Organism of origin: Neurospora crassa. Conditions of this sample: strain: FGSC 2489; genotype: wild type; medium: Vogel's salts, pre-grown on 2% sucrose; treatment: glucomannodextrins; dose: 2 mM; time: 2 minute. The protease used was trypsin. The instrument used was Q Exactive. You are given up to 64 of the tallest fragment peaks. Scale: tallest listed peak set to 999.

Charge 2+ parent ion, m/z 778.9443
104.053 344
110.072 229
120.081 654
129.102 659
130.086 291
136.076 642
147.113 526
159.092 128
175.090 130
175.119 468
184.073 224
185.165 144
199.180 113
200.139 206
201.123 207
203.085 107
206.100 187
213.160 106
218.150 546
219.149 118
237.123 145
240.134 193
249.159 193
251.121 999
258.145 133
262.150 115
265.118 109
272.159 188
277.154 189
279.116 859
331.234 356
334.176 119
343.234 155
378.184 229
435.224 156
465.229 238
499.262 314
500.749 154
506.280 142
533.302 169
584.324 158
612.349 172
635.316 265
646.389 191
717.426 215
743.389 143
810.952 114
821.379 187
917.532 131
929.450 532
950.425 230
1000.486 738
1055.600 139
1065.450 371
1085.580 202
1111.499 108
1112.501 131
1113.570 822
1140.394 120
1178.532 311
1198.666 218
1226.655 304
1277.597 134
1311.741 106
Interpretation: RLNDLMADALILAK
ID confidence: 99%
Runners-up: -
PTMs: none | Chemical formula: C68H121N19O20S | Calculated mass: 1555.8756 Da | Bond coverage: 9 of 13 | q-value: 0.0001 | Protein match: Glycylpeptide N-tetradecanoyltransferase (gtt-1, Q7S3C8) | Protein positions: 490-503 | Organism: Neurospora crassa | Measured neutral mass: 1555.874 Da
Peak annotations: 147.113 [y1]; 218.150 [y2]; 331.234 [y3]; 499.262 [b4]; 612.349 [b5]; 743.389 [b6]; 929.450 [b8]; 465.229 [b8²⁺]; 1000.486 [b9]; 500.749 [b9²⁺]; 1113.570 [b10]; 1226.655 [b11]; 129.102 [y1-H2O]; 130.086 [y1-NH3]; 200.139 [y2-H2O]; 201.123 [y2-NH3]; 1085.580 [a10]; 1198.666 [a11]; 104.053 [imm. M]